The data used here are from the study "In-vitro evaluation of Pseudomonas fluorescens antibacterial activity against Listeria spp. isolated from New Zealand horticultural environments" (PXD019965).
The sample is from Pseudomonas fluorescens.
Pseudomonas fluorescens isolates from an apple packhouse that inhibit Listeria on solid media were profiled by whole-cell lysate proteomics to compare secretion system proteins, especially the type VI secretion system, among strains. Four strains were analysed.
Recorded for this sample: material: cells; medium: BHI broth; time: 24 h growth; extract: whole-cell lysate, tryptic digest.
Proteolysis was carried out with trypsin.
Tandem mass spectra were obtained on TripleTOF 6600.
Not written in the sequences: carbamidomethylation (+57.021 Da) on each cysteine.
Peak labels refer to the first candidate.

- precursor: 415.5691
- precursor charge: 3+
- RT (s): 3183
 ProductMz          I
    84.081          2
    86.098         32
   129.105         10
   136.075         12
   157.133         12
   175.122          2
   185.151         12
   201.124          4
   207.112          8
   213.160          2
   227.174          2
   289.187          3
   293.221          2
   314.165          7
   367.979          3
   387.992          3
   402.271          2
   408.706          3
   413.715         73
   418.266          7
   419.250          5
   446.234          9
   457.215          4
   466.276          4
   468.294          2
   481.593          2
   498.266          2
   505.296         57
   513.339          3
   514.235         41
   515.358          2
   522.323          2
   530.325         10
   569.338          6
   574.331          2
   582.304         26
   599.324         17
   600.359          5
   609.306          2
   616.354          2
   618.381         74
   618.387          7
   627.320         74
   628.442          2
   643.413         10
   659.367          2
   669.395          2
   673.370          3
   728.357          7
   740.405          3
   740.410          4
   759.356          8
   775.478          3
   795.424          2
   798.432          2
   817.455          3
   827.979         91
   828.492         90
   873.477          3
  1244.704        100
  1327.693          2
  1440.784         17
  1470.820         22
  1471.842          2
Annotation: 418.266 y4, 505.296 y5, 618.381 y6, 457.215 b4, 514.235 b5, 627.320 b6, 314.165 b6++, 740.405 b7, 201.124 y4-NH3++, 609.306 b6-H2O, 599.324 a6, 84.081 K-NH3 immonium, 86.098 L/I immonium
Candidate sequences:
* GRNEGILSSALK (90%)
Chemical formula: C52H93N17O18 | Theoretical neutral mass: 1243.6884 Da | Precursor error: -2.4 ppm | Bonds covered: 5 of 11 | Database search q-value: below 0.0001 | Neutral mass: 1243.685 Da | Residues the ladder does not order: G1-E4, S9-K12
Probably co-isolated: AIDKIQLAEVKPSSR, charge 4, m/z 414.49; its peaks: 446.234 y4, 574.331 y5, 669.395 b6, 873.477 y8, 1470.820 y13